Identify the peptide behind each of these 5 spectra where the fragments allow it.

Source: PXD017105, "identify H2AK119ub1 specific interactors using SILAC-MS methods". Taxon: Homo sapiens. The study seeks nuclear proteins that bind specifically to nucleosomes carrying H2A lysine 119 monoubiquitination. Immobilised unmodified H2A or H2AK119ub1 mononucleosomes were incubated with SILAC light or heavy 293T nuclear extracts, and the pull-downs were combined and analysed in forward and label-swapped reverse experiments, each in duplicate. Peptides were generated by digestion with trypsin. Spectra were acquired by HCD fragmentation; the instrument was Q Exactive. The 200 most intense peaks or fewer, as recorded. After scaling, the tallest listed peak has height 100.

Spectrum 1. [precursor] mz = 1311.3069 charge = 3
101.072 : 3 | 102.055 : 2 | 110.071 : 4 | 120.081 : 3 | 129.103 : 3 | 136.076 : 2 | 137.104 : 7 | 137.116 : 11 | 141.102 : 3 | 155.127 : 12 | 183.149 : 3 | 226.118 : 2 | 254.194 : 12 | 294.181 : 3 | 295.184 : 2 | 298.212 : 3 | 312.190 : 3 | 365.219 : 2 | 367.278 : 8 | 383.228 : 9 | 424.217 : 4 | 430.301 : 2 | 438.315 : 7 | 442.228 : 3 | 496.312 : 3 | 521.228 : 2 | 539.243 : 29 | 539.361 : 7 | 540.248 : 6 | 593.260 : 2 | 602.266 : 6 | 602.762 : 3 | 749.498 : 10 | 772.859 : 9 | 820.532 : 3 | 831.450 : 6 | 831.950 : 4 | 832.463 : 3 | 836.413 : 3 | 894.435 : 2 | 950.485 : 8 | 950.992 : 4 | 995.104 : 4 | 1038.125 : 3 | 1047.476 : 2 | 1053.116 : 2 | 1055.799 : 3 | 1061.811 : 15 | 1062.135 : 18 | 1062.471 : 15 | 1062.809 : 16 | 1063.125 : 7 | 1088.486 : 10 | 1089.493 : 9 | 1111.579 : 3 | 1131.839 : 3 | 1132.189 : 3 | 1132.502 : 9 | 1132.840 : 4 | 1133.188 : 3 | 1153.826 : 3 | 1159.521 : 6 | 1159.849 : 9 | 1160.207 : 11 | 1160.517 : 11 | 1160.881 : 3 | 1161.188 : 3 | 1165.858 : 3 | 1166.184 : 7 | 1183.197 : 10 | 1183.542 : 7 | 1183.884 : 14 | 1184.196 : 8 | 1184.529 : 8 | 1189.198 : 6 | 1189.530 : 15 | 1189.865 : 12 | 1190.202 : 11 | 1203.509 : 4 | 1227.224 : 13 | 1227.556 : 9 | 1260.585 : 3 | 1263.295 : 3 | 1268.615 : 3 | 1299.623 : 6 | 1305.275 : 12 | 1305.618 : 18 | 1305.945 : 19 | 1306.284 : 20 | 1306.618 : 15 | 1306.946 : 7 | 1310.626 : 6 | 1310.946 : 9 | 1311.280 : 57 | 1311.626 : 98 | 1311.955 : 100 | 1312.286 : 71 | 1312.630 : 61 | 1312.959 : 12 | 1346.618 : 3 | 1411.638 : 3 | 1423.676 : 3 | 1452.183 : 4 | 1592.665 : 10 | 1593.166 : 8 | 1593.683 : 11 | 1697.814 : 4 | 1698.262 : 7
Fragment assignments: y1 = 155.127; y2 = 254.194; y3 = 367.278; y4 = 438.315; y5 = 539.361; y7 = 749.498; y8 = 820.532; y16++ = 950.485; b3 = 424.217; b4 = 539.243; b7 = 836.413; b9 = 1088.486; b10 = 1203.509; b10++ = 602.266; b13++ = 772.859; b22++ = 1346.618; y1-H2O = 137.116; b4-H2O = 521.228; b10-H2O++ = 593.260; a1 = 102.055; p-H2O+++ = 1305.275; internal-PLT-H2O = 294.181; internal-PLT = 312.190; internal-APLT = 383.228; internal-PLTAL = 496.312; imm. Q = 101.072; imm. H = 110.071; b4 iso1 = 540.248; b10++ iso1 = 602.762; y16++ iso1 = 950.992; b9 iso1 = 1089.493; p-H2O+++ iso1 = 1305.618; p-H2O+++ iso2 = 1305.945; p-H2O+++ iso3 = 1306.284
Call: EQR[Label:13C(6)15N(4)]DPTVHDDVLELEMDELNR[Label:13C(6)15N(4)]HEC[Carbamidomethyl]MAPLTALVK[Label:13C(6)15N(2)]
Match confidence: high
Elemental formula: C146[13C]18H267N37[15N]10O57S3
Error: +2.0 ppm
Bonds covered: 15 of 32
Protein: DNA-dependent protein kinase catalytic subunit (PRKDC, P78527)

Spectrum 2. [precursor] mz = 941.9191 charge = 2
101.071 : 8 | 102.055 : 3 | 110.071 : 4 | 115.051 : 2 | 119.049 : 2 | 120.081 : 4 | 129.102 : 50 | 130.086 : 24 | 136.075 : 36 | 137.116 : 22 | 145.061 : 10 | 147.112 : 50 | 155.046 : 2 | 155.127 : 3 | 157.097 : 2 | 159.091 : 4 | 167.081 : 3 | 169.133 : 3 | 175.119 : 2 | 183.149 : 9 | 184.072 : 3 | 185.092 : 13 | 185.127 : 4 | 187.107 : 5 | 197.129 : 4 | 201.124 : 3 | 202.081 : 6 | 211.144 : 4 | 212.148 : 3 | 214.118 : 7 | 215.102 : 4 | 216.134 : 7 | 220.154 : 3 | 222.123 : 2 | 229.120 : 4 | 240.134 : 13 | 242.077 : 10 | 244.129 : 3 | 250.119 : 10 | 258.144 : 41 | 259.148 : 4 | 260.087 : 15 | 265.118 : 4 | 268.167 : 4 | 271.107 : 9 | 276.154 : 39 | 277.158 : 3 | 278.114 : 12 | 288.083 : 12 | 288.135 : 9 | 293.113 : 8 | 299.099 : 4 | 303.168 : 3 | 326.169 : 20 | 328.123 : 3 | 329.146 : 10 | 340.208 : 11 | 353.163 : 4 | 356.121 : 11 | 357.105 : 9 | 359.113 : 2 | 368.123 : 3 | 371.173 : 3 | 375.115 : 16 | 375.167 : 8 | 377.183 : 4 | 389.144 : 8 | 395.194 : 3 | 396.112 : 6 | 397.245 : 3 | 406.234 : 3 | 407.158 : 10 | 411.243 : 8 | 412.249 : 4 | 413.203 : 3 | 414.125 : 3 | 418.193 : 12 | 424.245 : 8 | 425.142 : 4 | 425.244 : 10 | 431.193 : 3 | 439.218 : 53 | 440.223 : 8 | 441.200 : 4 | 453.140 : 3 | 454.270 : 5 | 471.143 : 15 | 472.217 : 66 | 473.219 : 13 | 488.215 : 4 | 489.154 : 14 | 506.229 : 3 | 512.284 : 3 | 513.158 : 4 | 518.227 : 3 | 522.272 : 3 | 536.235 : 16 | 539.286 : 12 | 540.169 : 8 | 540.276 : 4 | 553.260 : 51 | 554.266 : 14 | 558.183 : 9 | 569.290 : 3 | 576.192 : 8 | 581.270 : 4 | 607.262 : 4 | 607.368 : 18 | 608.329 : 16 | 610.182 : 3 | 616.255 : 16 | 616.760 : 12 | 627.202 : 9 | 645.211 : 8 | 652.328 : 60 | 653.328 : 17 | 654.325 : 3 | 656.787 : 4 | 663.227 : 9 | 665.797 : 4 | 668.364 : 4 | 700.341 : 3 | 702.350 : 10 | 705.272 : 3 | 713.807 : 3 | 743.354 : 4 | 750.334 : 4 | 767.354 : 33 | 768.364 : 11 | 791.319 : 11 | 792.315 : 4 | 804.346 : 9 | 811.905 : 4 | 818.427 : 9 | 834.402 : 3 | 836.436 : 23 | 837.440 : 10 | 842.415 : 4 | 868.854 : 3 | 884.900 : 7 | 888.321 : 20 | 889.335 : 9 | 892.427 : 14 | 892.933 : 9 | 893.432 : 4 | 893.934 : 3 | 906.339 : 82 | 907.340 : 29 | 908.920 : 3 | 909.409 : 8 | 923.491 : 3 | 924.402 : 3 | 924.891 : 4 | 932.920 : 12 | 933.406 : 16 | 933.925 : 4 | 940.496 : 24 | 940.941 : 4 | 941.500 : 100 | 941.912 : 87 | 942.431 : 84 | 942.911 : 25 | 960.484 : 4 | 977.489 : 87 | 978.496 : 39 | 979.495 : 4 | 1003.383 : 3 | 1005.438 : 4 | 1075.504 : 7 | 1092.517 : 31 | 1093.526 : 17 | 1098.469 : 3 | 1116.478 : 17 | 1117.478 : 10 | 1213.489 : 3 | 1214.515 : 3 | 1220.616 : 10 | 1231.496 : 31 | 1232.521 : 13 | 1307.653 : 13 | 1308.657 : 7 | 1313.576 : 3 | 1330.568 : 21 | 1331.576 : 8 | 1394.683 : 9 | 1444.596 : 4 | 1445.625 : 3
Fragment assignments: y1 = 147.112; y2 = 276.154; y3 = 439.218; y4 = 553.260; y5 = 652.328; y6 = 767.354; y8 = 977.489; y9 = 1092.517; y10 = 1220.616; y11 = 1307.653; y12 = 1394.683; y15++ = 884.900; b2 = 115.051; b3 = 202.081; b5 = 489.154; b6 = 576.192; b7 = 663.227; b8 = 791.319; b9 = 906.339; b10 = 1003.383; b11 = 1116.478; b12 = 1231.496; b12++ = 616.255; b13 = 1330.568; b13++ = 665.797; b14 = 1444.596; b15++ = 804.346; b16++ = 868.854; y1-H2O = 129.102; y1-NH3 = 130.086; y2-H2O = 258.144; y4-NH3 = 536.235; y6-NH3 = 750.334; y9-NH3 = 1075.504; b3-H2O = 184.072; b4-H2O = 356.121; b5-H2O = 471.143; b6-H2O = 558.183; b7-H2O = 645.211; b9-H2O = 888.321; b11-H2O = 1098.469; b12-H2O = 1213.489; b13-H2O++ = 656.787; b14-H2O++ = 713.807; p-H2O++ = 932.920; p-NH3++ = 933.406; p++ = 941.912; internal-GS = 145.061; internal-PI-CO = 183.149; internal-DV-CO = 187.107; internal-ID-CO = 201.124; internal-PI = 211.144; internal-VN = 214.118; internal-DV = 215.102; internal-SK = 216.134; internal-ID = 229.120; internal-SD[Carbamidomethyl]-H2O = 242.077; internal-KD = 244.129; internal-NY-CO = 250.119; internal-SD[Carbamidomethyl] = 260.087; internal-YE-CO = 265.118; internal-NY = 278.114; internal-D[Carbamidomethyl]D = 288.083; internal-YE = 293.113; internal-SSK = 303.168; internal-DPI = 326.169; internal-DVN = 329.146; internal-SD[Carbamidomethyl]D-H2O = 357.105; internal-SD[Carbamidomethyl]D = 375.115; internal-VNY = 377.183; internal-NYE-H2O = 389.144; internal-NYE = 407.158; internal-DSSK = 418.193; internal-DPID = 441.200; imm. E = 102.055; imm. Y = 136.075; y2-H2O iso1 = 259.148; y2 iso1 = 277.158; y3 iso1 = 440.223; y4 iso1 = 554.266; b12++ iso1 = 616.760; y5 iso1 = 653.328; y6 iso1 = 768.364; b8 iso1 = 792.315; b9 iso1 = 907.340; y8 iso1 = 978.496; y8 iso2 = 979.495; y9 iso1 = 1093.526; b11 iso1 = 1117.478; y11 iso1 = 1308.657; b13 iso1 = 1331.576
Call: GGSD[Carbamidomethyl]DSSKDPIDVNYEK
Match confidence: low
Alternative assignments: GGSDD[Carbamidomethyl]SSKDPIDVNYEK (very low)
The fragments leave the site open.

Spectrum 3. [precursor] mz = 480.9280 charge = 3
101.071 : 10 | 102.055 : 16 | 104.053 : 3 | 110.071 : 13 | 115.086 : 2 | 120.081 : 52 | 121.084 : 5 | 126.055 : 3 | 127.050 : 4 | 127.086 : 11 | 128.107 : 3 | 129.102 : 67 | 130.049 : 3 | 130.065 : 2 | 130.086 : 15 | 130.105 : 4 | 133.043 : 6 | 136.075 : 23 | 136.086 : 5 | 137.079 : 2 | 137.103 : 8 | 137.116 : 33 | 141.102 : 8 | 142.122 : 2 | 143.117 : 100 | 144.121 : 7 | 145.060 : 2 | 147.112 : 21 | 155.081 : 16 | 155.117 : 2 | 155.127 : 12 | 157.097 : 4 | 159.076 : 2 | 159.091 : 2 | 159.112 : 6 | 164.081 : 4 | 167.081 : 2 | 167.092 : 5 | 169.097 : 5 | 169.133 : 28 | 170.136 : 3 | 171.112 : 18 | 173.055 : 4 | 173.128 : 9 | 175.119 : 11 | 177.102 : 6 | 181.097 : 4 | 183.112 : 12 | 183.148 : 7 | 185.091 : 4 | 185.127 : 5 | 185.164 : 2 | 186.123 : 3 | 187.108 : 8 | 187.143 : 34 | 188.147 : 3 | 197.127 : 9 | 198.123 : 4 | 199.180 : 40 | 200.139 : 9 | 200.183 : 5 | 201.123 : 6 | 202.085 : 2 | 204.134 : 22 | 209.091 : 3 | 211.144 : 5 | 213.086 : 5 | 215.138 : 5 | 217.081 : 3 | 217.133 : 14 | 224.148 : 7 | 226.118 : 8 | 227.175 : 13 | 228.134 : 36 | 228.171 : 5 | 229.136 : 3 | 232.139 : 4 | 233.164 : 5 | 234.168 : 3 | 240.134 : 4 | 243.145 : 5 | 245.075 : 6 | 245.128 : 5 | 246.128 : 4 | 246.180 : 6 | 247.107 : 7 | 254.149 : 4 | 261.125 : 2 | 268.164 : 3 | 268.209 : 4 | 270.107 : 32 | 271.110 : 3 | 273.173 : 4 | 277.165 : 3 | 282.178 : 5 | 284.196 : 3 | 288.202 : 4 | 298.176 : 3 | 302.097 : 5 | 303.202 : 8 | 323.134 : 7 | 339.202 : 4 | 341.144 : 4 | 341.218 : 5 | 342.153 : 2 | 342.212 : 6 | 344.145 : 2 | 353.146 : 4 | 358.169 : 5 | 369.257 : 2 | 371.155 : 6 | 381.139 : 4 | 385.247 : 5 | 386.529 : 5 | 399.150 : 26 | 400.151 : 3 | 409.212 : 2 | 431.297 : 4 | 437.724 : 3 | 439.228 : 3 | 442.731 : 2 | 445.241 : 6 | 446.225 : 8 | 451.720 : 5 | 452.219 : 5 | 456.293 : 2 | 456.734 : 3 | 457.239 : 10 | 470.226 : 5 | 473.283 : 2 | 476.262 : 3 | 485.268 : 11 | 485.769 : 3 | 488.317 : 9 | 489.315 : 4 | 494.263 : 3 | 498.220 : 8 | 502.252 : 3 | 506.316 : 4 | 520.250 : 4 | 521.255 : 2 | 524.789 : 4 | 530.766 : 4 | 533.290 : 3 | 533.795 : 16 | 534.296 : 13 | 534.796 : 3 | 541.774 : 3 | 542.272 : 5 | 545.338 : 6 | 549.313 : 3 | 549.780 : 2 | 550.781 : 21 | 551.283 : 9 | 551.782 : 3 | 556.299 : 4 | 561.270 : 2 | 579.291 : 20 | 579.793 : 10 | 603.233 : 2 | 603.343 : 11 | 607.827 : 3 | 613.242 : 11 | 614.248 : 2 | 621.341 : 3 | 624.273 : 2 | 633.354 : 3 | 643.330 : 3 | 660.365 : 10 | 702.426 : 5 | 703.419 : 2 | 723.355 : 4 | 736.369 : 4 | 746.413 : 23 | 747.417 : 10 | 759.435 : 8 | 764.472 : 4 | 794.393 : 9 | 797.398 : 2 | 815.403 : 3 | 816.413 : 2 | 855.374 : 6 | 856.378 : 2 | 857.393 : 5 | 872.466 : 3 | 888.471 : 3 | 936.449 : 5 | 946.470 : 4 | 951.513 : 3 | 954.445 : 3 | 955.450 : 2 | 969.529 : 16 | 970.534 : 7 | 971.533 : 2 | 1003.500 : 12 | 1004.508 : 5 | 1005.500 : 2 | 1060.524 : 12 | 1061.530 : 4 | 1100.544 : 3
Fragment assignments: y1 = 147.112; y2 = 246.180; y3 = 431.297; y4 = 545.338; y4++ = 273.173; y5 = 660.365; y6 = 759.435; y7 = 888.471; y8 = 1003.500; y8++ = 502.252; y9 = 1060.524; y9++ = 530.766; y10++ = 579.291; y10+++ = 386.529; b2 = 171.112; b3 = 284.196; y1-H2O = 129.102; y1-NH3 = 130.086; y2-H2O = 228.171; a2 = 143.117; imm. E = 102.055; a2 iso1 = 144.121; y10++ iso1 = 579.793; y8 iso1 = 1004.508; y9 iso1 = 1061.530
Call: LGLPGDEVDNK[Carbamidomethyl]VK
Match confidence: low
Alternative assignments: LGLPGDEVD[Carbamidomethyl]NKVK (very low); [Carbamidomethyl]-LGLPGDEVDNKVK (very low)
The fragments leave the site open.

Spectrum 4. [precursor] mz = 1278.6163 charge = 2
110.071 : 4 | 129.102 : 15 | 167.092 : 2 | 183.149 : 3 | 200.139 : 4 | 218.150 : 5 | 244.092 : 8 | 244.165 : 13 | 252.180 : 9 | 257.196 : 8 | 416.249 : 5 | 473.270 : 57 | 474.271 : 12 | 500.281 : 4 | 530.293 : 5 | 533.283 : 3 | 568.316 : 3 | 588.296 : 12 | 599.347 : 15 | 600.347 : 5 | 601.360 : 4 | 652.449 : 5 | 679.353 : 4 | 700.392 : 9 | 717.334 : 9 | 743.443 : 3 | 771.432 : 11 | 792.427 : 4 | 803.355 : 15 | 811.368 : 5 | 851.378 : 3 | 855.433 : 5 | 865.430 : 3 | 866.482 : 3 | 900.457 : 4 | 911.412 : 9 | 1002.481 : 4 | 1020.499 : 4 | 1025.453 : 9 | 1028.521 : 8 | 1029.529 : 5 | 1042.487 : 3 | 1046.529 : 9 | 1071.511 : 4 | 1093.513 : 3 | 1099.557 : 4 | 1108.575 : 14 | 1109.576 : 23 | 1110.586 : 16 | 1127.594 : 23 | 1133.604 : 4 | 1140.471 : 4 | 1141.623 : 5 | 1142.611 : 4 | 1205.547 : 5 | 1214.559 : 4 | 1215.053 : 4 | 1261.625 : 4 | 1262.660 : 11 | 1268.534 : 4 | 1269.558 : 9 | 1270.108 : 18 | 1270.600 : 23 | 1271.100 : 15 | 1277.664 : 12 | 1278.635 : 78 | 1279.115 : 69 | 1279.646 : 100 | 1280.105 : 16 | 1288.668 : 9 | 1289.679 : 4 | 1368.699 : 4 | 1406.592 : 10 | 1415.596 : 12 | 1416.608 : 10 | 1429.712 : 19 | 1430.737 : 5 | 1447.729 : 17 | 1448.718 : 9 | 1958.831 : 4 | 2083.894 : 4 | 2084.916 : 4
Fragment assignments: y2 = 218.150; y4 = 416.249; y5 = 473.270; y6 = 588.296; y7 = 717.334; y8 = 911.412; y9 = 1025.453; y10 = 1140.471; y11 = 1268.534; y12 = 1415.596; y21++ = 1214.559; b2 = 257.196; b4 = 500.281; b5 = 599.347; b6 = 700.392; b7 = 771.432; b9 = 1028.521; b10 = 1141.623; b11 = 1288.668; b17++ = 1042.487; b21++ = 1205.547; y1-H2O = 129.102; y2-H2O = 200.139; p-NH3++ = 1270.108; internal-DQ = 244.092; imm. H = 110.071; y5 iso1 = 474.271; b5 iso1 = 600.347; b9 iso1 = 1029.529; y21++ iso1 = 1215.053; p-NH3++ iso1 = 1270.600; p-NH3++ iso2 = 1271.100; b11 iso1 = 1289.679; y12 iso1 = 1416.608
Call: KKDQVTAQEIFQDNH[Carbamidomethyl]EDGPTAK
Match confidence: moderate

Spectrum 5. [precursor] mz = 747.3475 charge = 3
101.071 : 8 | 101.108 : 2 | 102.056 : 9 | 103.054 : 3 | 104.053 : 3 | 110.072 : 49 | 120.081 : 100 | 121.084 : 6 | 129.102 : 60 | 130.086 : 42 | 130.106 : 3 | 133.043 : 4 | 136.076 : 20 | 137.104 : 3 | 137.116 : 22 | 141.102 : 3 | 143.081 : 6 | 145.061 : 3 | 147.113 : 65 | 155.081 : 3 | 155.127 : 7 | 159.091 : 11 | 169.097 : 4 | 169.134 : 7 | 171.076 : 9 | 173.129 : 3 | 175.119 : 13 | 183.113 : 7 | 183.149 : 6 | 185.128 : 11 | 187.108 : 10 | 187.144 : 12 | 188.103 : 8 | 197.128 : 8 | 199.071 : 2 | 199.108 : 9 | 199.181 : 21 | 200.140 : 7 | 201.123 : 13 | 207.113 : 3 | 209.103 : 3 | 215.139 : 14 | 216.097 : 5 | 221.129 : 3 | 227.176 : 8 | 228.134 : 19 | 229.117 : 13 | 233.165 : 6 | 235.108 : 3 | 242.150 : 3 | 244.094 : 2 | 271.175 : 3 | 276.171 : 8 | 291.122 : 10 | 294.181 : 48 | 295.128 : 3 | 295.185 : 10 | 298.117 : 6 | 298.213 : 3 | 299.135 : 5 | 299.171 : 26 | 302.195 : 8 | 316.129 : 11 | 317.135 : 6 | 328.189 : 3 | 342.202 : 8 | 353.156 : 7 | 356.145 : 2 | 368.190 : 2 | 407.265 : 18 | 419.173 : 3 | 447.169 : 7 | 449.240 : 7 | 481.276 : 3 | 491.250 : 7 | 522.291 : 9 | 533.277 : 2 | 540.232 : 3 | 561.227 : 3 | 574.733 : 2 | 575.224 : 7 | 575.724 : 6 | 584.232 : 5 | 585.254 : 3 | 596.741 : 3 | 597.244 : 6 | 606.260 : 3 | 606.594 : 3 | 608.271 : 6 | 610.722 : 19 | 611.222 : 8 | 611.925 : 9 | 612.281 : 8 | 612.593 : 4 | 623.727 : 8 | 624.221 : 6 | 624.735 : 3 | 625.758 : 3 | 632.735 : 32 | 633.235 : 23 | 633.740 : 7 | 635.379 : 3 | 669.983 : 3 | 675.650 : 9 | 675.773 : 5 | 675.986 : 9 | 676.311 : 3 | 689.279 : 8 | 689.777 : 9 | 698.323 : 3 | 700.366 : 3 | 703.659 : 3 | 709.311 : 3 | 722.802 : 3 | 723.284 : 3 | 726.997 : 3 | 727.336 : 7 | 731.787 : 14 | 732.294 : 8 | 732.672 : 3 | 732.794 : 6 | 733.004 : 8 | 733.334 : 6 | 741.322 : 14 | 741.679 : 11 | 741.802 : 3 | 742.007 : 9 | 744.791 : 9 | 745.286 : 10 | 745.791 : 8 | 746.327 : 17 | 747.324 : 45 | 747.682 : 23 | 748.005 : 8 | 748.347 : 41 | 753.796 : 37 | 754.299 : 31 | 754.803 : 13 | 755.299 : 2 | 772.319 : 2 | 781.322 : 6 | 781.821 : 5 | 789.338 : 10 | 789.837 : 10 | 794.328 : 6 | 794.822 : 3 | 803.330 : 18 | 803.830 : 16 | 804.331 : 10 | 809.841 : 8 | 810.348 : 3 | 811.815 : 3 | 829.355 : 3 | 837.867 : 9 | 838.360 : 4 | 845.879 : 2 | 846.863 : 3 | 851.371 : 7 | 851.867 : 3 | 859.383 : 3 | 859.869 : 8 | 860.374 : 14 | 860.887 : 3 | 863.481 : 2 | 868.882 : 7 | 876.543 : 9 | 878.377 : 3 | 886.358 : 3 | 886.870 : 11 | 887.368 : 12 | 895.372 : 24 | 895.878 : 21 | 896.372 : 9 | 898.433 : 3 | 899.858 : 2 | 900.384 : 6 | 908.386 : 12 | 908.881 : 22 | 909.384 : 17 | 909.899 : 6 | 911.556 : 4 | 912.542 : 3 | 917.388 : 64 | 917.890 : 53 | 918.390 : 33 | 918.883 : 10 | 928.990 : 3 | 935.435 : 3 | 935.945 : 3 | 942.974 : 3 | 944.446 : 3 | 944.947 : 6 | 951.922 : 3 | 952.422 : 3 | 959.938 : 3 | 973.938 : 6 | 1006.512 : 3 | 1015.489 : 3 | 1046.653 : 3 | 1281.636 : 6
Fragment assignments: y1 = 147.113; y2 = 294.181; y3 = 407.265; y4 = 522.291; y5 = 635.379; y7 = 863.481; y16++ = 944.446; y17+++ = 675.650; b2 = 216.097; b3 = 353.156; b11++ = 632.735; b12++ = 689.279; b13++ = 753.796; b14++ = 803.330; b15++ = 859.869; b16++ = 917.388; b17++ = 973.938; y1-H2O = 129.102; y1-NH3 = 130.086; y2-H2O = 276.171; y16-H2O++ = 935.435; b2-NH3 = 199.071; b6-H2O = 608.271; b8-H2O = 859.383; b11-H2O++ = 623.727; b11-NH3++ = 624.221; b13-H2O++ = 744.791; b13-NH3++ = 745.286; b14-H2O++ = 794.328; b16-H2O++ = 908.386; b16-NH3++ = 908.881; a2 = 188.103; p-NH3+++ = 741.679; internal-EV-CO = 201.123; internal-AY-CO = 207.113; internal-HA = 209.103; internal-EV = 229.117; internal-AY = 235.108; internal-LEV = 342.202; imm. K = 101.108; imm. E = 102.056; imm. H = 110.072; imm. F = 120.081; imm. Y = 136.076; imm. F iso1 = 121.084; y1-H2O iso1 = 130.106; y2 iso1 = 295.185; b11++ iso1 = 633.235; b11++ iso2 = 633.740; y17+++ iso1 = 675.986; b12++ iso1 = 689.777; p-NH3+++ iso1 = 742.007; b13-NH3++ iso1 = 745.791; b13++ iso1 = 754.299; b13++ iso2 = 754.803; b13++ iso3 = 755.299; b14-H2O++ iso1 = 794.822; b14++ iso1 = 803.830; b14++ iso2 = 804.331; b15++ iso1 = 860.374; b16-NH3++ iso1 = 909.384; b16++ iso1 = 917.890; b16++ iso2 = 918.390; b16++ iso3 = 918.883; y16++ iso1 = 944.947
Call: NTHATTHNAYDLEVIDIFK + a calcium ion in place of two protons (+37.947 Da) (site open)
Match confidence: high
Protein: Poly [ADP-ribose] polymerase 1 (PARP1, P09874)